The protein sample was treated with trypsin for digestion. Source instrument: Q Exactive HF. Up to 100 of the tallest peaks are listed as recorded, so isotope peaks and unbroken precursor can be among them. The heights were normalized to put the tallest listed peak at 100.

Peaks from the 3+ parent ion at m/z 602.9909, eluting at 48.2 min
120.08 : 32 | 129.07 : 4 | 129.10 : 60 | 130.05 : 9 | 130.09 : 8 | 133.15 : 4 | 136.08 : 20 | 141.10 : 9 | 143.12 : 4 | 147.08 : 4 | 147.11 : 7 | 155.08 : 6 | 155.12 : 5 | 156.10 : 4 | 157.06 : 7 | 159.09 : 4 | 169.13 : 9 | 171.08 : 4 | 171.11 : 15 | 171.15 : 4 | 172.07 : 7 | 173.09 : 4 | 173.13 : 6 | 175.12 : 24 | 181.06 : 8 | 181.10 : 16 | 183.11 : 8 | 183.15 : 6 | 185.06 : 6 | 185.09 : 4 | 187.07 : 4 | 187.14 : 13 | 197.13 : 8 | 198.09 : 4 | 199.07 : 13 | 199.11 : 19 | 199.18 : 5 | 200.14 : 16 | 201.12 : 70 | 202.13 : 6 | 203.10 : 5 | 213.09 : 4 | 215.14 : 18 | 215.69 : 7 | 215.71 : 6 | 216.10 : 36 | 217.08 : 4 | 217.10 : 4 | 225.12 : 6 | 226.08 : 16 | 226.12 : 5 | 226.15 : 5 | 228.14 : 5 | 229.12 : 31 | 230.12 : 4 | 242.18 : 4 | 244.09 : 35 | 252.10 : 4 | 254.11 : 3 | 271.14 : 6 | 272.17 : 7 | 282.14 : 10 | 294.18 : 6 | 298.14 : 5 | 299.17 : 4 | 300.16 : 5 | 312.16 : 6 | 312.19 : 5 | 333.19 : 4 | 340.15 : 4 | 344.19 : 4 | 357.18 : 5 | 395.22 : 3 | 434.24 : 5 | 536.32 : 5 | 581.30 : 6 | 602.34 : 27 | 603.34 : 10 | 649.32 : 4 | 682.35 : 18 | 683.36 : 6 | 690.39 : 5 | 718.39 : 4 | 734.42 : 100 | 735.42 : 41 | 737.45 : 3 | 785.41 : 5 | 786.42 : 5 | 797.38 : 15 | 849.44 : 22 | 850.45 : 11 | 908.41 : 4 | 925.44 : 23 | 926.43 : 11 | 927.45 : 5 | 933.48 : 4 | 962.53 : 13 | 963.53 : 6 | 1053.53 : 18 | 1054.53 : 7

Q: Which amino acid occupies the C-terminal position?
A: R (arginine).

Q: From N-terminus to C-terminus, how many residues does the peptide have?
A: Peptide length = 16 residues.

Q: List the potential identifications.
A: DLITPTIKQDTFTTGR, probability 0.99

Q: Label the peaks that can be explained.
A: y1 175.12; y3 333.19; y4 434.24; y5 581.30; y6 682.35; y7 797.38; y8 925.44; y9 1053.53; b2 229.12; y8-NH3 908.41; a2 201.12; int(TPT-H2O) 282.14; int(ITP-H2O) 294.18; int(TPT) 300.16; int(ITP) 312.19; immonium F 120.08; a2 iso1 202.13; b2 iso1 230.12; y6 iso1 683.36; y8 iso1 926.43; y9 iso1 1054.53

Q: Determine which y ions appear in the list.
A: y1, y3, y4, y5, y6, y7, y8 and y9.

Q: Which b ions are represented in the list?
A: b2.